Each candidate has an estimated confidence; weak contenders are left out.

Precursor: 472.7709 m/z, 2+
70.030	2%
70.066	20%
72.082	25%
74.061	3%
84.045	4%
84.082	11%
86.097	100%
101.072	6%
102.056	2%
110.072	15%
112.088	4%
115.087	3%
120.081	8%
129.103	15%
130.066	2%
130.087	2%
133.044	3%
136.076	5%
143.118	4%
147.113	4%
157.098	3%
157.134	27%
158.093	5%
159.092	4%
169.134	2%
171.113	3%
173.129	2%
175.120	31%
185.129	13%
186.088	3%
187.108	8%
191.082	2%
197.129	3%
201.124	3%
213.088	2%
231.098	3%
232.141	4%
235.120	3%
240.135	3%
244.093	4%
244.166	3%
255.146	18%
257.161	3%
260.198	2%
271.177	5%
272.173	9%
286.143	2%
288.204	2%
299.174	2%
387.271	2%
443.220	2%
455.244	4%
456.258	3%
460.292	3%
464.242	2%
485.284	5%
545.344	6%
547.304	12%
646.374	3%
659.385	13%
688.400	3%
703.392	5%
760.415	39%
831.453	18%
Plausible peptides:
* LAGGVC(+57.02)VIR 0.99
Mods: carbamidomethylation on C6; Theoretical neutral mass: 943.5273 Da; Share of listed intensity explained: 60%; Species: Streptomyces rimosus; Precursor neutral mass: 943.527 Da
Ions assigned:
  72.082 immonium V
  86.097 immonium L/I
  112.088 immonium R-NH3
  129.103 GV-CO internal
  133.044 immonium C(cam)
  157.098 GV internal
  157.134 a2
  158.093 y1-NH3
  175.120 y1
  185.129 b2
  186.088 AGG internal
  271.177 y2-NH3
  288.204 y2
  299.174 b4
  387.271 y3
  547.304 y4
  646.374 y5
  703.392 y6
  760.415 y7
  831.453 y8

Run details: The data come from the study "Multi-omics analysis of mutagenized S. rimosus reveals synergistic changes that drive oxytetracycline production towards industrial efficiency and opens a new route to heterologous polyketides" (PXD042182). In terms of species, the sample is from Streptomyces rimosus subsp. rimosus. Sample conditions: material: cells. Proteins were digested with trypsin. Instrument | Q Exactive HF. These are deconvoluted peaks, so an ion of higher charge, the precursor included, can appear at its 1+ m/z.